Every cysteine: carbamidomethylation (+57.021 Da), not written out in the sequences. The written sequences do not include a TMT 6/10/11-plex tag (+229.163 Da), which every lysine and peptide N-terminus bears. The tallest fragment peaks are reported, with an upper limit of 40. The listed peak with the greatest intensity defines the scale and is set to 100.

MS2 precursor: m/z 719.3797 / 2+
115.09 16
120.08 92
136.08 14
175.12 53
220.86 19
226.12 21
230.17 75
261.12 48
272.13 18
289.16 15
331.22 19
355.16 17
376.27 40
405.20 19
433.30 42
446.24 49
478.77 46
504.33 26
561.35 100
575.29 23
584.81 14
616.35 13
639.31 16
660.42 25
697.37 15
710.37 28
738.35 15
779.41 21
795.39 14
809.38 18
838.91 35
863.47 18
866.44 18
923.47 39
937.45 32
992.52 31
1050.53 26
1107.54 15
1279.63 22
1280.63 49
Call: TN(+0.98)EYAQLVGGR - 0.99
Modifications: deamidation on N2
Monoisotopic mass: 1436.7462 Da
Mass error: -1.0 ppm
Bond coverage: 9 of 10
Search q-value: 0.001
Observed mass: 1436.745 Da
Labelled peaks: 136.08 immonium Y, 175.12 y1+, 230.17 intact tag, 272.13 y3-NH3+, 289.16 y3+, 331.22 b1+, 446.24 b2+, 575.29 b3+, 710.37 prec-H2O++, 738.35 b4+, 809.38 b5+, 863.47 y8+, 937.45 b6+, 992.52 y9+, 1050.53 b7+, 1107.54 y10+

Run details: Organism: Oceanidesulfovibrio marinus. Proteolysis: trypsin. Acquisition details: instrument Q Exactive Plus, fragmentation HCD.